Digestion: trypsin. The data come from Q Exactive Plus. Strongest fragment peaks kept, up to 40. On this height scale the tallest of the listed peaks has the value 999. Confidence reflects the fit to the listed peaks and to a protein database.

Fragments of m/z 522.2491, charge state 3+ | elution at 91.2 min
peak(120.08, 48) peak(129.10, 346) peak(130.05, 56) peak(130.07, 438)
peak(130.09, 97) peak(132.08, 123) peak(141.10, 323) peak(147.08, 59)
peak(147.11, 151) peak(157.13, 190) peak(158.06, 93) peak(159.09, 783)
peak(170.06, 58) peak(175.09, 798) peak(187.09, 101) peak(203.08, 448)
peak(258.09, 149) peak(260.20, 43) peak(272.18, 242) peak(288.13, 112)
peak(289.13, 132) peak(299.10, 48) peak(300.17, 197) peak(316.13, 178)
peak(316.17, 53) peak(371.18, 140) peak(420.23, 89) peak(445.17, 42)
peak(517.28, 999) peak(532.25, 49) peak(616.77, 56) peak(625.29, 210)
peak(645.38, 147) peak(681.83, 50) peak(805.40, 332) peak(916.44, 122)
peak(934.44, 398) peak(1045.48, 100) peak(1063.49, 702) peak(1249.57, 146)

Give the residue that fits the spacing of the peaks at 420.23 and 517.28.
Gap 97.05: proline (P), residue mass 97.05.

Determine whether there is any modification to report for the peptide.
Yes, it has carbamidomethylation on C7 and carbamidomethylation on C10.

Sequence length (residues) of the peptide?
It has 12 residues.

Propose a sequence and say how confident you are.
MALWEEC[Carbamidomethyl]KPC[Carbamidomethyl]LK
Match confidence: 0.99

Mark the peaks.
y1: 147.11
y2: 260.20
y3: 420.23
y4: 517.28
y5: 645.38
y6: 805.40
y7: 934.44
y8: 1063.49
y8^2+: 532.25
y9: 1249.57
y9^2+: 625.29
y10^2+: 681.83
b2: 203.08
b3: 316.17
y1-H2O: 129.10
y1-NH3: 130.09
y7-H2O: 916.44
y8-H2O: 1045.48
y9-NH3^2+: 616.77
a2: 175.09
internal-PC[Carbamidomethyl]: 258.09
internal-LW-CO: 272.18
internal-WE-CO: 288.13
internal-C[Carbamidomethyl]K: 289.13
internal-LW: 300.17
internal-WE: 316.13
internal-PC[Carbamidomethyl]L: 371.18
internal-WEE: 445.17
W immonium: 159.09

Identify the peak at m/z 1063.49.
Ion: y8. m/z: 1063.49. Corresponds to the last 8 residues (EECKPCLK), charge 1+.

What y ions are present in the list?
y1, y2, y3, y4, y5, y6, y7, y8, y9 and y10.

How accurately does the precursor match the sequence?
The deviation from the calculated m/z of 522.2489 is +0.4 ppm.

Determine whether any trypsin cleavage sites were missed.
The peptide contains none.